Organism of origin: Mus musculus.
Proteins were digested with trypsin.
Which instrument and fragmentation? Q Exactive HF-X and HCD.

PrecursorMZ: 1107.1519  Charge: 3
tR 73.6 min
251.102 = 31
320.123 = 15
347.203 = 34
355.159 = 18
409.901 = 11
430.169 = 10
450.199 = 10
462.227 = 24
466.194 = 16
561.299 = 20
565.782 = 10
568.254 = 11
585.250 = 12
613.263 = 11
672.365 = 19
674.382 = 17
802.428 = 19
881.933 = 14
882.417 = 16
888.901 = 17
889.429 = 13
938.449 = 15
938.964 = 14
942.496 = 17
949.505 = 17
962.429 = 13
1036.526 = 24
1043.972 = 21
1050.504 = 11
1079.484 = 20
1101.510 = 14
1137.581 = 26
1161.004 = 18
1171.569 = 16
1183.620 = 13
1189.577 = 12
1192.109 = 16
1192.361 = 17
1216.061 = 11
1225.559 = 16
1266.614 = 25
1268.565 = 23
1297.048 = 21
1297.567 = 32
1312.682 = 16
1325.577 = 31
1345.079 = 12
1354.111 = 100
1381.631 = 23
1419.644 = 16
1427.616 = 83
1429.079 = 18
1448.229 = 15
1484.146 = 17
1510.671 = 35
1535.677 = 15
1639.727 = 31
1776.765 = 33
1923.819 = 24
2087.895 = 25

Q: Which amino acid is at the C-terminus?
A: The residue is arginine (R).

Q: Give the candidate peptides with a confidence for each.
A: YSSQFGGGSQYAYFHEEDETSFQLVDTAR
Conf.: 99%

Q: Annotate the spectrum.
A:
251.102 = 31 b(2)
320.123 = 15 b(3)-H2O
347.203 = 34 y(3)
355.159 = 18 ?
409.901 = 11 ?
430.169 = 10 ?
450.199 = 10 int(SSQF)
462.227 = 24 y(4)
466.194 = 16 b(4)
561.299 = 20 y(5)
565.782 = 10 ?
568.254 = 11 ?
585.250 = 12 ?
613.263 = 11 b(5)
672.365 = 19 ?
674.382 = 17 y(6)
802.428 = 19 y(7)
881.933 = 14 ?
882.417 = 16 ?
888.901 = 17 y(15)(2+)
889.429 = 13 ?
938.449 = 15 ?
938.964 = 14 ?
942.496 = 17 ?
949.505 = 17 y(8)
962.429 = 13 y(16)(2+)
1036.526 = 24 y(9)
1043.972 = 21 y(17)(2+)
1050.504 = 11 ?
1079.484 = 20 y(18)(2+)
1101.510 = 14 ?
1137.581 = 26 y(10)
1161.004 = 18 y(19)(2+)
1171.569 = 16 ?
1183.620 = 13 ?
1189.577 = 12 ?
1192.109 = 16 ?
1192.361 = 17 ?
1216.061 = 11 y(20)-H2O(2+)
1225.559 = 16 ?
1266.614 = 25 y(11)
1268.565 = 23 y(21)(2+)
1297.048 = 21 y(22)(2+)
1297.567 = 32 ?
1312.682 = 16 ?
1325.577 = 31 y(23)(2+)
1345.079 = 12 y(24)-H2O(2+)
1354.111 = 100 y(24)(2+)
1381.631 = 23 y(12)
1419.644 = 16 ?
1427.616 = 83 y(25)(2+)
1429.079 = 18 ?
1448.229 = 15 ?
1484.146 = 17 ?
1510.671 = 35 y(13)
1535.677 = 15 ?
1639.727 = 31 y(14)
1776.765 = 33 y(15)
1923.819 = 24 ?
2087.895 = 25 ?